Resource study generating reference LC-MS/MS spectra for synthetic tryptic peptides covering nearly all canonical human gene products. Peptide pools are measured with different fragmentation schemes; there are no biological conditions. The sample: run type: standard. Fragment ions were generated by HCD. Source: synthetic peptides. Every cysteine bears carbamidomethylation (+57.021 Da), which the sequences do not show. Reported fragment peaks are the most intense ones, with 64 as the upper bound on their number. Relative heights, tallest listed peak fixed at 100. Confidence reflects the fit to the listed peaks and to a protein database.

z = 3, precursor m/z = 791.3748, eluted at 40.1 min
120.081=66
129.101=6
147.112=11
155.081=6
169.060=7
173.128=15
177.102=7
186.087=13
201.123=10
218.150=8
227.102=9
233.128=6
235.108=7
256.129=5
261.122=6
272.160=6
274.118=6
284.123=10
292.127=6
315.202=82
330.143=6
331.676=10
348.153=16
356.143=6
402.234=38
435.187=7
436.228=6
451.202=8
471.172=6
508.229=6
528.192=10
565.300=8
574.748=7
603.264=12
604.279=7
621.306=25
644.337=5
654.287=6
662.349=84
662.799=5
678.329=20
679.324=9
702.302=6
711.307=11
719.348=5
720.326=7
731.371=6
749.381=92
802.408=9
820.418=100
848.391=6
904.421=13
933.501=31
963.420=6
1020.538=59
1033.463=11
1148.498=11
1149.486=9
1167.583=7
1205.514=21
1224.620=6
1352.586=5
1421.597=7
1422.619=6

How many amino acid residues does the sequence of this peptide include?
Residue count: 24.

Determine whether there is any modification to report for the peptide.
No, none to report.

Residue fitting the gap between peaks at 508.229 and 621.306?
A gap of 113.077 fits leucine or isoleucine (L/I), residue mass 113.084.

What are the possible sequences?
  GQAGHGLGPEEDGFSLASPYSPAK | 99%

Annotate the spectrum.
- 147.112: y1
- 218.150: y2
- 315.202: y3
- 402.234: y4
- 565.300: y5
- 662.349: y6
- 331.676: y6++
- 749.381: y7
- 820.418: y8
- 933.501: y9
- 1020.538: y10
- 1167.583: y11
- 1224.620: y12
- 186.087: b2
- 451.202: b5
- 508.229: b6
- 621.306: b7
- 678.329: b8
- 904.421: b10
- 1033.463: b11
- 1148.498: b12
- 574.748: b12++
- 1205.514: b13
- 603.264: b13++
- 1352.586: b14
- 720.326: b15++
- 129.101: y1-H2O
- 201.123: y2-NH3
- 644.337: y6-H2O
- 731.371: y7-H2O
- 802.408: y8-H2O
- 169.060: b2-NH3
- 604.279: b7-NH3
- 1421.597: b15-H2O
- 711.307: b15-H2O++
- 155.081: internal GP
- 227.102: internal PE
- 233.128: internal PY-CO
- 235.108: internal FS
- 256.129: internal ASP
- 261.122: internal PY
- 272.160: internal SLA
- 274.118: internal GFS-H2O
- 284.123: internal GPE
- 292.127: internal GFS
- 330.143: internal SPY-H2O
- 348.153: internal SPY
- 356.143: internal PEE
- 435.187: internal SPYS
- 471.172: internal PEED
- 528.192: internal PEEDG
- 120.081: immonium F

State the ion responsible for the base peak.
m/z: 820.418 | Ion: y8 | Description: the last 8 residues (ASPYSPAK), charge 1+

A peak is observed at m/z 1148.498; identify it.
m/z 1148.498 is due to b12, that is, the first 12 residues (GQAGHGLGPEED), charge 1+.

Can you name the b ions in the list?
b2, b5, b6, b7, b8, b10, b11, b12, b13, b14 and b15.